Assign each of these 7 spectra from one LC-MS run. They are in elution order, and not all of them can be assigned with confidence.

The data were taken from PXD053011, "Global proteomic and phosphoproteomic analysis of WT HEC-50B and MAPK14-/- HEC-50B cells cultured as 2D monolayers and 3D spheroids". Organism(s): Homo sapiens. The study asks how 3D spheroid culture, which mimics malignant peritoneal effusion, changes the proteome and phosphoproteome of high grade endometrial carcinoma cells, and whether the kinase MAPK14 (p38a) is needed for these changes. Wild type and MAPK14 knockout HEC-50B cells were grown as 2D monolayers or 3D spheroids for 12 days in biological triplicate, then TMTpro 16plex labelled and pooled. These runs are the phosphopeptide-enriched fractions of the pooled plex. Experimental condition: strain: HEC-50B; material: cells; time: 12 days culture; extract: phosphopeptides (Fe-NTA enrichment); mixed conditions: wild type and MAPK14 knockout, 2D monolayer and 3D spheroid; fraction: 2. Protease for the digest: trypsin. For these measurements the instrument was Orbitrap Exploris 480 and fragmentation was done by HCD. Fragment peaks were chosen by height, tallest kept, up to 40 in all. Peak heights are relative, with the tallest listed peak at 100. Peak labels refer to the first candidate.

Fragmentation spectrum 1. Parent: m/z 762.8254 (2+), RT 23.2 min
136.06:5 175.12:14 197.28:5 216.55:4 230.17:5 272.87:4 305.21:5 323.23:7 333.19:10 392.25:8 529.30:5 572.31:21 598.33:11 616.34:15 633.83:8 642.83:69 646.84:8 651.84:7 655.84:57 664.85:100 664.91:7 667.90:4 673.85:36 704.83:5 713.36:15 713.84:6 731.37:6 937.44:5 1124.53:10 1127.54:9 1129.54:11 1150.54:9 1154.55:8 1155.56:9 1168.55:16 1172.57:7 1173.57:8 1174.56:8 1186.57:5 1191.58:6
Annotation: {"175.12": "y1+ +R", "333.19": "y3+ +AS", "392.25": "b1+ +[+304.2071]-S", "529.30": "b2+ +H", "616.34": "y6-H3PO4+", "731.37": "y7-H3PO4+", "598.33": "b3-H3PO4+", "713.36": "b4-H3PO4+", "713.84": "parent-H3PO4++", "305.21": "tag ion"}
Peptide matches: {"[+304.2071]-SHS[+79.9663]DTS[+79.9663]IASR": 0.60, "[+304.2071]-SHS[+79.9663]DT[+79.9663]SIASR": 0.35}
The doubt is over which residue is modified.

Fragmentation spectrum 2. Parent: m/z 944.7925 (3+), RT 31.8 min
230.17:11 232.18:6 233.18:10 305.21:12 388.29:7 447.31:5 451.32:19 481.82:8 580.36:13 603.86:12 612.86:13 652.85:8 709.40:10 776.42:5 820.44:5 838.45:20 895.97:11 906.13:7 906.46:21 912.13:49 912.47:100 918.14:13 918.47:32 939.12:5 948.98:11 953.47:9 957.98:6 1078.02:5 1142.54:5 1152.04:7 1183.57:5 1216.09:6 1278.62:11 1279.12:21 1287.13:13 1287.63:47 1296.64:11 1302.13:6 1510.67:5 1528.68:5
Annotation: {"451.32": "y1+ +K[+304.2071]", "580.36": "y2+ +E", "709.40": "y3+ +E", "838.45": "y4+ +E", "953.47": "y5+ +D", "1183.57": "y7+ +TE", "1528.68": "y10+ +ESE", "447.31": "b2++ +[+304.2071]-K[+304.2071]R", "652.85": "b5++ +S[+79.9663]ED", "820.44": "y4-H2O+", "1510.67": "y10-H2O+", "481.82": "b3-H3PO4++", "603.86": "b5-H3PO4++", "776.42": "b8-H3PO4++", "948.98": "b11-H3PO4++", "1078.02": "b13-H3PO4++", "1142.54": "b14-H3PO4++", "912.13": "parent-H3PO4+++", "939.12": "parent-NH3+++", "305.21": "tag ion", "912.47": "parent-H3PO4+++ iso1"}
Peptide matches: {"[+304.2071]-K[+304.2071]RS[+79.9663]EDESETEDEEEK[+304.2071]": 0.95}

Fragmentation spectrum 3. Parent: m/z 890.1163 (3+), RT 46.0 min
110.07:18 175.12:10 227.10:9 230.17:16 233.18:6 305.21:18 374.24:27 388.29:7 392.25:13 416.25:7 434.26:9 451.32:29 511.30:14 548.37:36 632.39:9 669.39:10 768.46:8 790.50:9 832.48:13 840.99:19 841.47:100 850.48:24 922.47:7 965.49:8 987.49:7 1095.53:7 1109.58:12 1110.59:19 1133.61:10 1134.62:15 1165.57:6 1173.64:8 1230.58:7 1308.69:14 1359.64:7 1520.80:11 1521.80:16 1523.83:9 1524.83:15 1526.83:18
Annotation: {"175.12": "y1+ +R", "987.49": "y9+", "1230.58": "y11+ +DQ", "632.39": "b3+ +[+304.2071]-DVL", "1173.64": "b9+", "392.25": "a1+", "110.07": "immonium H", "305.21": "tag ion"}
Peptide matches: {"[+304.2071]-DVLQAAAAEHQDQGQEVNGEVR": 0.60}

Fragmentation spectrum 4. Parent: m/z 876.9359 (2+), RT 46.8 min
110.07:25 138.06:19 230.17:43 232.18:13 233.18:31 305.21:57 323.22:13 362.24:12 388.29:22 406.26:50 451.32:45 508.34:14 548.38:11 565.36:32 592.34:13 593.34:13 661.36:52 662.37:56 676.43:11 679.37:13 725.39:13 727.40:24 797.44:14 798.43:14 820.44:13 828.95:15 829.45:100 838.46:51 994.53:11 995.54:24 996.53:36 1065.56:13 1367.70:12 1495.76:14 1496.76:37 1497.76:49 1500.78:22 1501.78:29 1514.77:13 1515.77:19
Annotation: {"451.32": "y1+ +K[+304.2071]", "508.34": "y2+ +G", "565.36": "y3+ +G", "725.39": "y4+ +C[+57.0215]", "994.53": "y7+ +PTA", "406.26": "b1+ +[+304.2071]-T", "592.34": "b2+ +W", "661.36": "b3-H3PO4+", "305.21": "tag ion"}
Peptide matches: {"[+304.2071]-TWS[+79.9663]PTAC[+57.0215]GGK[+304.2071]": 0.90, "[+304.2071]-TWSPT[+79.9663]AC[+57.0215]GGK[+304.2071]": 0.10}
The doubt is over which residue is modified.

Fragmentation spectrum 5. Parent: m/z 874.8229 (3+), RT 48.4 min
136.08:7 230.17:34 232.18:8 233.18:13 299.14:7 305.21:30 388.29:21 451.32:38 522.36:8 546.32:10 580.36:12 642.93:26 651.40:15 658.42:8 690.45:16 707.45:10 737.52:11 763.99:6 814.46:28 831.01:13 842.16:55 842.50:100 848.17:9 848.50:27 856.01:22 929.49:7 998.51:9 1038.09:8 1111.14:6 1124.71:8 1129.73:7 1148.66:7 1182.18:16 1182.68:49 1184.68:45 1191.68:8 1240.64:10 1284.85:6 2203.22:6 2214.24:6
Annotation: {"451.32": "y1+ +K[+304.2071]", "580.36": "y2+ +E", "651.40": "y3+ +A", "814.46": "y4+ +Y", "929.49": "y5+ +D", "737.52": "b1+ +[+304.2071]-K[+304.2071]", "1284.85": "b3+ +K[+304.2071]D", "642.93": "b3++", "707.45": "b4++ +E", "763.99": "b5++ +L", "998.51": "y6-H3PO4+", "1240.64": "y8-H3PO4+", "856.01": "b7-H3PO4++", "842.16": "parent-H3PO4+++", "136.08": "immonium Y", "305.21": "tag ion", "842.50": "parent-H3PO4+++ iso1"}
Peptide matches: {"[+304.2071]-K[+304.2071]K[+304.2071]DELS[+79.9663]DYAEK[+304.2071]": 0.99}

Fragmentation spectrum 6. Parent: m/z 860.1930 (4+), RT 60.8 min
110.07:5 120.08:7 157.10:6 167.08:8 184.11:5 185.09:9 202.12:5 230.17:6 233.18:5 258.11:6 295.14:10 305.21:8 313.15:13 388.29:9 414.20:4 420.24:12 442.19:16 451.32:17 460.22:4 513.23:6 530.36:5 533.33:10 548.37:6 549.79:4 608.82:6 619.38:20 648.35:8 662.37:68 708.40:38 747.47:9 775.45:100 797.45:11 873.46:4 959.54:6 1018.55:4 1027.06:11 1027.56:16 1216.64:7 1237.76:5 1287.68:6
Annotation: {"451.32": "y1+ +K[+304.2071]", "708.40": "y3+ +PC[+57.0215]", "1237.76": "y5+ +PK[+304.2071]", "619.38": "y5++", "420.24": "b1+ +[+304.2071]-D", "533.33": "b2+ +L", "662.37": "b3+ +E", "775.45": "b4+ +L", "959.54": "b6+ +PS", "1216.64": "b8+ +QE", "1287.68": "b9+ +A", "797.45": "y9-H3PO4++", "1027.06": "y13-H3PO4++", "157.10": "int. PS-CO", "167.08": "int. PS-H2O", "185.09": "int. PS", "258.11": "int. QE", "295.14": "int. PSQ-H2O", "313.15": "int. PSQ", "442.19": "int. PSQE", "460.22": "int. PSFQ", "513.23": "int. PSQEA", "530.36": "int. PK[+304.2071]", "120.08": "immonium F", "305.21": "tag ion", "1027.56": "y13-H3PO4++ iso1"}
Peptide matches: {"[+304.2071]-DLELPSQEAPSFQGTES[+79.9663]PK[+304.2071]PC[+57.0215]K[+304.2071]": 0.80, "[+304.2071]-DLELPSQEAPSFQGT[+79.9663]ESPK[+304.2071]PC[+57.0215]K[+304.2071]": 0.15}
The doubt is over which residue is modified.

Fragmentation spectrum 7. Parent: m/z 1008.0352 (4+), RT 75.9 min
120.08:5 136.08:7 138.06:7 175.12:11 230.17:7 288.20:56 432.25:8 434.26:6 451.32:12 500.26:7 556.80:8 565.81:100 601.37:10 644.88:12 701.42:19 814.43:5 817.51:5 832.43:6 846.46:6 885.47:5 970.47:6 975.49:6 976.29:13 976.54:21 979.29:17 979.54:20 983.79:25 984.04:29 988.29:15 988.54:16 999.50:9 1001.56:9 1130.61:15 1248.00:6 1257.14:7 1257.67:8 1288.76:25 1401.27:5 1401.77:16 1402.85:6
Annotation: {"175.12": "y1+ +R", "288.20": "y2+ +L", "1288.76": "y8+", "644.88": "y8++", "701.42": "y9++ +I", "1401.27": "y24++", "434.26": "b1+ +[+304.2071]-E", "432.25": "b5++", "846.46": "b5-NH3+", "1130.61": "b8-H3PO4+", "565.81": "b8-H3PO4++", "832.43": "b13-H2O++", "1001.56": "int. PNK[+304.2071]IED", "1401.77": "y24++ iso1"}
Peptide matches: {"[+304.2071]-EVSSRPST[+79.9663]PGLSVVSGISATSEDIPNK[+304.2071]IEDLR": 0.70, "[+304.2071]-EVSSRPS[+79.9663]TPGLSVVSGISATSEDIPNK[+304.2071]IEDLR": 0.10}
The doubt is over which residue is modified.